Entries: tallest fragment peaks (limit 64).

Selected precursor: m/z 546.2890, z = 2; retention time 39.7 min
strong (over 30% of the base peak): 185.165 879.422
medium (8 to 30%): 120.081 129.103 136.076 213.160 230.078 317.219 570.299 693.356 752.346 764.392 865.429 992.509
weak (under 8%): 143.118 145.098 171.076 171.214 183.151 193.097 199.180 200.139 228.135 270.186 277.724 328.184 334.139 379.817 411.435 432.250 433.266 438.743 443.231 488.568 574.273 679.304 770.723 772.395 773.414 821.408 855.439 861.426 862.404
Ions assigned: y3+ +GLK at 317.219; y4+ +D at 432.250; y6+ +FN at 693.356; y7+ +A at 764.392; y8+ +N[Deamidated] at 879.422; y9+ +I at 992.509; b2+ +VI at 213.160; b3+ +N[Deamidated] at 328.184; y1-H2O+ at 129.103; y8-NH3+ at 862.404; a2+ at 185.165; int. ND at 230.078; int. N[Deamidated]AF at 334.139; imm. F at 120.081
Ranking:
1) VIN[Deamidated]AFNDGLK, probability 99%
Intensity explained: 63%
Bonds covered: 6 of 9

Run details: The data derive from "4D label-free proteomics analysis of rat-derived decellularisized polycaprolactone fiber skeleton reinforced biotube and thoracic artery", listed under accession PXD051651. Derived from Rattus norvegicus. Sample conditions: material: decellularized polycaprolactone fiber reinforced biotube. Digestion: trypsin. Peptides were fragmented with HCD and the spectra were recorded on Orbitrap Fusion.